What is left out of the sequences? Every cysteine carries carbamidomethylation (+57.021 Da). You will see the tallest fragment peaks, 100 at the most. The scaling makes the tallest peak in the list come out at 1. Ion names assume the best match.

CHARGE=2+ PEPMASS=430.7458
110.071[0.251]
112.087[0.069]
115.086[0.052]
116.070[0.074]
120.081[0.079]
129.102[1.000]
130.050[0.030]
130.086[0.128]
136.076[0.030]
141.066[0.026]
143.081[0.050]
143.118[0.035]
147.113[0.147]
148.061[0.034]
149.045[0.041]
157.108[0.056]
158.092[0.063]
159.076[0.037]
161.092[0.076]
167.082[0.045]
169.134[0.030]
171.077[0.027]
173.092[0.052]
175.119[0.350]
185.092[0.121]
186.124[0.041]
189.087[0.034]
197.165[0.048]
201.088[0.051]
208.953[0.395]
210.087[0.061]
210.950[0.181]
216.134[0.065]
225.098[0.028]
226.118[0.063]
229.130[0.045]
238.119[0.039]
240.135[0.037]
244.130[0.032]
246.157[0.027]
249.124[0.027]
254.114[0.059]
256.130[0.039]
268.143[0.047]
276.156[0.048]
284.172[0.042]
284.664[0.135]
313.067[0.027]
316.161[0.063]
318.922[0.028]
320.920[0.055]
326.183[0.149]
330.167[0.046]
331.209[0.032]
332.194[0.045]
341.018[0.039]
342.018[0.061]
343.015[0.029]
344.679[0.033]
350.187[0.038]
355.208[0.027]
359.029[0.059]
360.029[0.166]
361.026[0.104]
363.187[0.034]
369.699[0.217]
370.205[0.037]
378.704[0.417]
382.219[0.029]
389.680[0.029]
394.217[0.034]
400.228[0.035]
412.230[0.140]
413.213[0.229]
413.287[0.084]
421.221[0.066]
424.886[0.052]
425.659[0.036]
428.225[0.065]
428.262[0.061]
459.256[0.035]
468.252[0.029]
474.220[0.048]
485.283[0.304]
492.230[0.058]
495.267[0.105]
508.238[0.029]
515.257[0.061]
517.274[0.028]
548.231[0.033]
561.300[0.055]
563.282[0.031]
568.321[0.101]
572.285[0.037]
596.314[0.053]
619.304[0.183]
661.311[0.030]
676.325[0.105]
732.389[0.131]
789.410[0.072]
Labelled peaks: y1+ = 147.113, y3+ = 332.194, y6+ = 619.304, y7+ = 732.389, y1-H2O+ = 129.102, y1-NH3+ = 130.086
Proposed sequence: KLSAEGQK, probability 60%

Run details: The protease used was trypsin. Mass spectrometer: Orbitrap Exploris 480. Fragmentation method: HCD.